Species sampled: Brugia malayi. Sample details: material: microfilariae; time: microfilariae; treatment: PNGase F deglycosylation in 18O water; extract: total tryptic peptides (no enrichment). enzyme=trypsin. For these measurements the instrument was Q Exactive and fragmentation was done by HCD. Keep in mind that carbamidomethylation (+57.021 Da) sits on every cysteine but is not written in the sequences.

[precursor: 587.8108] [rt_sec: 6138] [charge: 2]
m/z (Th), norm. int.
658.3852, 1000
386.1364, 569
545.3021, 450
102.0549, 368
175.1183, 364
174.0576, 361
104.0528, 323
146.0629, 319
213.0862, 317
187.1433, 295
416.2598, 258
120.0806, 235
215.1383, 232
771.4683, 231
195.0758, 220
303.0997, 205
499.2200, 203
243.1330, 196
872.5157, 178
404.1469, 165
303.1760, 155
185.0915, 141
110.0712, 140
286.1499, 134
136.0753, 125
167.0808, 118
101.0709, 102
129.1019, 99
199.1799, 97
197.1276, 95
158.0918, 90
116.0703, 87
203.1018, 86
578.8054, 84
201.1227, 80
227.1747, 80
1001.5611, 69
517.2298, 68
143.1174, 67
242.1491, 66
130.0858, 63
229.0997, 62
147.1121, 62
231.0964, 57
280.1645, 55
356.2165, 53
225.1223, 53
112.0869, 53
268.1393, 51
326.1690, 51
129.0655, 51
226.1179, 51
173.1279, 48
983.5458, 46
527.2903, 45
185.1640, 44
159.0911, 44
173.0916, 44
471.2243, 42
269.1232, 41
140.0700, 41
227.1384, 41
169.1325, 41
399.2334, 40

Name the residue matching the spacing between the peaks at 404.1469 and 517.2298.
The observed gap, 113.0829, agrees with the residue mass of leucine or isoleucine (L/I), 113.0841.

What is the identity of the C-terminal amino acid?
Arginine, symbol R.

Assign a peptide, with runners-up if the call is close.
(ac)-METILEIQR
Assignment confidence: 0.99

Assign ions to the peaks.
m/z 101.0709: immonium Q
m/z 102.0549: immonium E
m/z 104.0528: immonium M
m/z 112.0869: immonium R-NH3
m/z 146.0629: a1
m/z 158.0918: y1-NH3
m/z 174.0576: b1
m/z 175.1183: y1
m/z 187.1433: internal-TI-CO
m/z 197.1276: internal-TI-H2O
m/z 199.1799: internal-IL-CO
m/z 203.1018: internal-ET-CO
m/z 213.0862: internal-ET-H2O
m/z 215.1383: internal-TI
m/z 225.1223: internal-LE-H2O
m/z 227.1747: internal-IL
m/z 231.0964: internal-ET
m/z 242.1491: internal-IQ
m/z 243.1330: internal-LE
m/z 286.1499: y2-NH3
m/z 303.0997: b2
m/z 303.1760: y2
m/z 356.2165: internal-ILE
m/z 386.1364: b3-H2O
m/z 399.2334: y3-NH3
m/z 404.1469: b3
m/z 416.2598: y3
m/z 499.2200: b4-H2O
m/z 517.2298: b4
m/z 527.2903: y4-H2O
m/z 545.3021: y4
m/z 578.8054: parent-H2O++
m/z 658.3852: y5
m/z 771.4683: y6
m/z 872.5157: y7
m/z 983.5458: y8-H2O
m/z 1001.5611: y8